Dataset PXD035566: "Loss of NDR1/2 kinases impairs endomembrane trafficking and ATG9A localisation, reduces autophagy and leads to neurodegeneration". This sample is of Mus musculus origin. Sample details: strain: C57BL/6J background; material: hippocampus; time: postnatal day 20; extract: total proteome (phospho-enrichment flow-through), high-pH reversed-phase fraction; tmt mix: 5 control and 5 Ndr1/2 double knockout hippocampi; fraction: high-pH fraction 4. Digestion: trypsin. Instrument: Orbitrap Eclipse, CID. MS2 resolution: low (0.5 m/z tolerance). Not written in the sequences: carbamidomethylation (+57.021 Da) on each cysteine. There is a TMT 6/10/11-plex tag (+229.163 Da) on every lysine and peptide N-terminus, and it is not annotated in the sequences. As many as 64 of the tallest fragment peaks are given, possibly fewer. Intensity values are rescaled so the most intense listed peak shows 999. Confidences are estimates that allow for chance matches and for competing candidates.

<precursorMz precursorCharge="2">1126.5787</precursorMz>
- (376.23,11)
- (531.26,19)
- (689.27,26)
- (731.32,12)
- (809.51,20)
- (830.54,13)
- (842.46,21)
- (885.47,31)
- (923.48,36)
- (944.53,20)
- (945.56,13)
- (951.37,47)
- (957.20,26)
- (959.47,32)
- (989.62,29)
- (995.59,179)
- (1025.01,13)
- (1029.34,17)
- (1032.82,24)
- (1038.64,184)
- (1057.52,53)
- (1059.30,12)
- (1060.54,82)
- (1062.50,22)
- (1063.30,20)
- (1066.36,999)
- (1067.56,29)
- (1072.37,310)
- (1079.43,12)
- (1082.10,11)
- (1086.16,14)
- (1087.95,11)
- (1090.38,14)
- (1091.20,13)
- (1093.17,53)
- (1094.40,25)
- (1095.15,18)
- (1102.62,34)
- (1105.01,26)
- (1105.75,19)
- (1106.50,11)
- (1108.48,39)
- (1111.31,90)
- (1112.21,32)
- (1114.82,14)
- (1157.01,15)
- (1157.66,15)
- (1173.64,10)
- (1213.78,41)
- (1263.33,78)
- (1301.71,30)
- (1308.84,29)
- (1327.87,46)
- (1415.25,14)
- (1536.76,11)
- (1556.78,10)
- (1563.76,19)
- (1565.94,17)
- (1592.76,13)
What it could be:
1) ETSINGLLEDFDNISVTR, strong
Molecular formula: C94[13C]4H159N24[15N]O35
Monoisotopic mass: 2251.1535 Da
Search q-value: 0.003
Identified fragments: 689.27 y6+, 951.37 y8+, 1066.36 y9+, 1057.52 b8+, 1301.71 b10+